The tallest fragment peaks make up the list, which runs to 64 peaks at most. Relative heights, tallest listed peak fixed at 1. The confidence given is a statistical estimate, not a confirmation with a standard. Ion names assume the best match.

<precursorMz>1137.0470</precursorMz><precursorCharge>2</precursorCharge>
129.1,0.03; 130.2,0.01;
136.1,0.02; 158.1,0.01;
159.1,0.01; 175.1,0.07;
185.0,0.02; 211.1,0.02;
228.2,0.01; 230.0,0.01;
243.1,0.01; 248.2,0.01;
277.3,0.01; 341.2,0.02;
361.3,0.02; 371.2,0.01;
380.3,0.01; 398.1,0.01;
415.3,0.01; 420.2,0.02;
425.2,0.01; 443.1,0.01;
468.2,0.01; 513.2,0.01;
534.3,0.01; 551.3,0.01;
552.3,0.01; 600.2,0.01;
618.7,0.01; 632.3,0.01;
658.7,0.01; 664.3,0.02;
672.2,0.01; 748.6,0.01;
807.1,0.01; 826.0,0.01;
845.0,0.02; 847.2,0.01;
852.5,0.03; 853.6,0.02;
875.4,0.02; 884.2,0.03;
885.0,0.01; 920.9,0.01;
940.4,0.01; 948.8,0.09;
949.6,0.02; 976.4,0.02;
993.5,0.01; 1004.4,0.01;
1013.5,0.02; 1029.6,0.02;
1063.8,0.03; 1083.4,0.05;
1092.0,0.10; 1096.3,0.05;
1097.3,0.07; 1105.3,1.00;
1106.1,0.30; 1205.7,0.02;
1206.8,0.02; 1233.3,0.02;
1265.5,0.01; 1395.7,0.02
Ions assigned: 175.1 y1, 884.2 y15²⁺, 948.8 y16²⁺, 1063.8 y18²⁺
Putative peptide: M(+15.99)TEERFEEVINTNLTGAFR
Assignment confidence: 99%
PTMs: oxidation on M1
Elemental formula: C97H153N27O34S
Calculated monoisotopic mass: 2272.0794 Da
Matched intensity: 8%
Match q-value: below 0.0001
Neutral mass: 2272.079 Da
Order taken from the database: T2-E3, R5-F18

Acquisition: The sample is from Mycolicibacterium smegmatis. Recorded for this sample: material: whole cells; medium: Middlebrook 7H9; time: mid-exponential phase (OD600 0.8); genotype: nagA deletion mutant. Digestion enzyme: trypsin. Data acquired on Orbitrap Fusion. Fragment masses are of low resolution, good to about 0.5 m/z.